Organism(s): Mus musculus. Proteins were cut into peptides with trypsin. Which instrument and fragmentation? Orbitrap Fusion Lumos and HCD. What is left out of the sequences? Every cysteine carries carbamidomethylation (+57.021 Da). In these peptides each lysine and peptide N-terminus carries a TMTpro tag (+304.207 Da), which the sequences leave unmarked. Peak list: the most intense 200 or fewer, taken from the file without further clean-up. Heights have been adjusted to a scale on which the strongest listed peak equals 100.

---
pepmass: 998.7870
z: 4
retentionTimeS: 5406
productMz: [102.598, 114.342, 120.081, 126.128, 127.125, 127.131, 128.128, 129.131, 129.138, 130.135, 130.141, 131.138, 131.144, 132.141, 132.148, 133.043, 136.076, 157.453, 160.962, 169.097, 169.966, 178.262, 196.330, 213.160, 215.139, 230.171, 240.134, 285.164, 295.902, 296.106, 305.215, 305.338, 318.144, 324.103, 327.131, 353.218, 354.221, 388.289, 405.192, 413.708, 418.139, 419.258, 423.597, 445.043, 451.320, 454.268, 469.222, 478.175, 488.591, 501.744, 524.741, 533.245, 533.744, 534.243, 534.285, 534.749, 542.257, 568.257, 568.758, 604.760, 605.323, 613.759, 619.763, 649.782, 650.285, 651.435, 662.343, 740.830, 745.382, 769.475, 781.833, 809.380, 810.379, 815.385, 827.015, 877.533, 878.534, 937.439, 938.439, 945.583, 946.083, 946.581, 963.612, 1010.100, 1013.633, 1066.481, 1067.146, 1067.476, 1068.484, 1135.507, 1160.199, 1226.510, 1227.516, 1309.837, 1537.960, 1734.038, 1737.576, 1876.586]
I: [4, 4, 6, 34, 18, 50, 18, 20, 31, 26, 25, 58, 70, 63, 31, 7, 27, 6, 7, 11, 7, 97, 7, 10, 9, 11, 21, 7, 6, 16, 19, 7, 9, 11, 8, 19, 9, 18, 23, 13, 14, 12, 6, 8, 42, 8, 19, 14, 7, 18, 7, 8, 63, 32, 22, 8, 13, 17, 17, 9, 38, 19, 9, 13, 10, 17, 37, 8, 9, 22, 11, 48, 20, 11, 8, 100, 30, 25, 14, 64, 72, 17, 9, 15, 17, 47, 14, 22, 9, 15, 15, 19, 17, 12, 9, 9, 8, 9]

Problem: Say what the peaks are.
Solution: y1 at 451.320 | y3 at 651.435 | y5 at 877.533 | y6 at 1309.837 | y8^2 at 769.475 | y12^2 at 945.583 | y13^2 at 1010.100 | b1 at 419.258 | b2 at 534.285 | b3 at 605.323 | b4 at 662.343 | b5 at 809.380 | b6 at 937.439 | b7 at 1066.481 | b8 at 1226.510 | b5-CH4SO at 745.382 | PA internal at 169.097 | VL internal at 213.160 | TL internal at 215.139 | PAA internal at 240.134 | CY-CO internal at 296.106 | CY internal at 324.103 | PAAI internal at 353.218 | QEC internal at 418.139 | imm C(cam) at 133.043 | imm Y at 136.076 | cleaved tag at 305.215 | reporter ion at 126.128 | reporter ion at 127.125 | reporter ion at 127.131 | reporter ion at 128.128 | reporter ion at 129.131 | reporter ion at 129.138 | reporter ion at 130.135 | reporter ion at 130.141 | reporter ion at 131.138 | reporter ion at 131.144 | reporter ion at 132.141 | reporter ion at 132.148 | PAAI internal 13C at 354.221 | b5 13C at 810.379 | y5 13C at 878.534 | b6 13C at 938.439 | y12^2 13C at 946.083 | y12^2 13C2 at 946.581 | b7 13C at 1067.476 | b7 13C2 at 1068.484 | b8 13C at 1227.516

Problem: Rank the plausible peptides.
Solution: NDAGM[Oxidation]QECYATLSVLEPAAIVEKPESIK
Match probability: 0.99

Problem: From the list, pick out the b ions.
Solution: b1, b2, b3, b4, b5, b6, b7 and b8.